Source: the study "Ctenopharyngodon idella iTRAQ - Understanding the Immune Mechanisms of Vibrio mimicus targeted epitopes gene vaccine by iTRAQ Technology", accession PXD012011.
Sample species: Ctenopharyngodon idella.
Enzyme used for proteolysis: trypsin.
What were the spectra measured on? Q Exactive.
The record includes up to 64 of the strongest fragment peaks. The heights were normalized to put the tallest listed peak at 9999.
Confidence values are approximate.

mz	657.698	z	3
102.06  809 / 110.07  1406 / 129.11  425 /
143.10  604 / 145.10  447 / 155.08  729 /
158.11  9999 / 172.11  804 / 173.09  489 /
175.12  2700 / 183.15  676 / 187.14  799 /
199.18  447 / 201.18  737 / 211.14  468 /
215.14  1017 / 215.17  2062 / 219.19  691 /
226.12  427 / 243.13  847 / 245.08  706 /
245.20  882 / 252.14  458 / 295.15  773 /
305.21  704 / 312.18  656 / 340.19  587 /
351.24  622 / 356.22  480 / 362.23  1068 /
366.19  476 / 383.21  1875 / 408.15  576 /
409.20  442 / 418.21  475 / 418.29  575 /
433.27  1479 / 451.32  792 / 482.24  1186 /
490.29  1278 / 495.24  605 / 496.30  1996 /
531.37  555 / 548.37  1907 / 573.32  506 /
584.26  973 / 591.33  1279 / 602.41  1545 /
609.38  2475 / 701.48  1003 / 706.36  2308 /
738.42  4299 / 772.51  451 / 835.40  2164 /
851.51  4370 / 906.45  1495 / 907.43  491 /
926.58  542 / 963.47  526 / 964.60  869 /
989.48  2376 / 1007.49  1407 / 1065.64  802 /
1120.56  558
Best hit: (itraq8)-GAGTN(deam)EATIIEILAHR
Confidence in the match: 99%
Modified residues: an iTRAQ 8-plex tag on the N-terminus and deamidation on N5
Calculated mass: 1970.0740 Da
Bonds covered: 15 of 15
Source protein: Annexin (B7U3W3)
Observed mass: 1970.072 Da
Annotation: 102.06 (Imm-E), 110.07 (Imm-H), 145.10 (int. AT-28), 155.08 (int. AT-18), 173.09 (int. AT), 175.12 (y1), 187.14 (int. TI-28), 215.14 (int. TI), 243.13 (int. IE), 245.08 (int. N(deam)E), 295.15 (y2-17), 312.18 (y2), 356.22 (int. IIE), 362.23 (b1), 366.19 (y3-17), 383.21 (y3), 433.27 (b2), 490.29 (b3), 496.30 (y4), 573.32 (b4-18), 591.33 (b4), 609.38 (y5), 706.36 (b5), 738.42 (y6), 835.40 (b6), 851.51 (y7), 906.45 (b7), 964.60 (y8), 989.48 (b8-18), 1007.49 (b8), 1065.64 (y9), 1120.56 (b9)